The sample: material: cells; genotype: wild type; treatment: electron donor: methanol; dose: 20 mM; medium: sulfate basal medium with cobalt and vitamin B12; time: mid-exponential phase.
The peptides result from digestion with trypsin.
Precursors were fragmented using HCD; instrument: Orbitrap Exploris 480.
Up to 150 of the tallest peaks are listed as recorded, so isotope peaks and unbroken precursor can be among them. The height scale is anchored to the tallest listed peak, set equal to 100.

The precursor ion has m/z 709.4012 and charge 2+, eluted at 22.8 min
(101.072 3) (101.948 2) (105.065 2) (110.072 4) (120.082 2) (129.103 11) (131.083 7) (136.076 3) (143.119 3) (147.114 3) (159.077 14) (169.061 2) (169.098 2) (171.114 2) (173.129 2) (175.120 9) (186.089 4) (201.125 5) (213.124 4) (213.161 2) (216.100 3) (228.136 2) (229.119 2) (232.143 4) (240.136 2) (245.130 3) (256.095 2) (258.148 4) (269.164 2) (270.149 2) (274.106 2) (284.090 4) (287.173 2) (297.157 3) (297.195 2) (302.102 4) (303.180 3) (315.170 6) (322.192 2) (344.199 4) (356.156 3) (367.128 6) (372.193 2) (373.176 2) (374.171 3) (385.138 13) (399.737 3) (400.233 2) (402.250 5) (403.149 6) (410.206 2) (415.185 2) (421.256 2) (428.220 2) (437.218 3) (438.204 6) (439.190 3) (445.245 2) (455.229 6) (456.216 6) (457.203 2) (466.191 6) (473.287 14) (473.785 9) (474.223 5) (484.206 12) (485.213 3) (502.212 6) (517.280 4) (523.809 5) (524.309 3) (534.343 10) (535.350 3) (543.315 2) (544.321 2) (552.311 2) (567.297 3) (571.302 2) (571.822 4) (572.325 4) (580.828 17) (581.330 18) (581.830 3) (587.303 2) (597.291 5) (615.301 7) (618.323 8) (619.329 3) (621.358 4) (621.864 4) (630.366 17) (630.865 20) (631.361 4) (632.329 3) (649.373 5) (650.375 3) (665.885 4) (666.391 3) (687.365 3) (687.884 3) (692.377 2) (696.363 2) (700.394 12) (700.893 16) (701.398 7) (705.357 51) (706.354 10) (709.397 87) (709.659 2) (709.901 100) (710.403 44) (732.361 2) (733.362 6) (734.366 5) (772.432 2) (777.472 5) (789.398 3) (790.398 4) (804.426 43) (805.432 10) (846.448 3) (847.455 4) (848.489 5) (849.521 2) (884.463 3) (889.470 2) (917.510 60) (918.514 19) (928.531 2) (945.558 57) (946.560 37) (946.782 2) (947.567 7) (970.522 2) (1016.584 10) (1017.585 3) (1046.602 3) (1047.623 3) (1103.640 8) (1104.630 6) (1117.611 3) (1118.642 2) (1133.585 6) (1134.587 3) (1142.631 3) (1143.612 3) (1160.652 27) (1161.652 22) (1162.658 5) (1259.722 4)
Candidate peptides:
  SAVGGTPAKDLVFR [secure]
Modified residues: none
Elemental formula: C63H104N18O19
Error: +10.8 ppm
Share of listed intensity explained: 57%
Labelled peaks:
- prec^2 iso1, 709.901
- prec^2, 709.397
- y8, 945.558
- prec^2 iso2, 710.403
- y8 iso1, 946.560
- y11, 1160.652
- y11 iso1, 1161.652
- y12^2 iso1, 630.865
- y11^2 iso1, 581.330
- y12^2, 630.366
- y11^2, 580.828
- prec-17^2, 700.893
- b2, 159.077
- y8^2, 473.287
- prec-18^2, 700.394
- y4, 534.343
- y1, 175.120
- y8^2 iso1, 473.785
- y10, 1103.640
- y8 iso2, 947.567
- a2, 131.083
- prec-17^2 iso1, 701.398
- b6-18, 455.229
- b4, 315.170
- y5, 649.373
- y6, 777.472
- y9^2, 523.809
- y11 iso2, 1162.658
- y12-18^2 iso1, 621.864
- b3, 258.148
- y11-17^2, 572.325
- y12^2 iso2, 631.361
- y11-18^2, 571.822
- y13^2, 665.885
- y12-18^2, 621.358
- y12, 1259.722
- y9, 1046.602
- GGT internal, 216.100
- y11-17, 1143.612
- y9^2 iso1, 524.309
- y4 iso1, 535.350
- b4-18, 297.157
- y11^2 iso2, 581.830
- y5 iso1, 650.375
- b10, 884.463
- y11-18, 1142.631
- y13^2 iso1, 666.391
- y10-18^2, 543.315
- y3, 421.256
- a4, 287.173
- PAK internal, 297.195
- AVG internal, 228.136
- y8-17, 928.531
- y2, 322.192
- y10^2, 552.311
- imm(F), 120.082
- b3-18, 240.136
- TPA internal, 270.149
- b5, 372.193
Probably mixed in: EGDTVLVSTDVAGR (2+), giving y2 232.143, b3 302.102, y3 303.180, y4 402.250, b4 403.149, y5 517.280, b6 615.301, y6 618.323, y7 705.357, y8 804.426, y9 917.510, y10 1016.584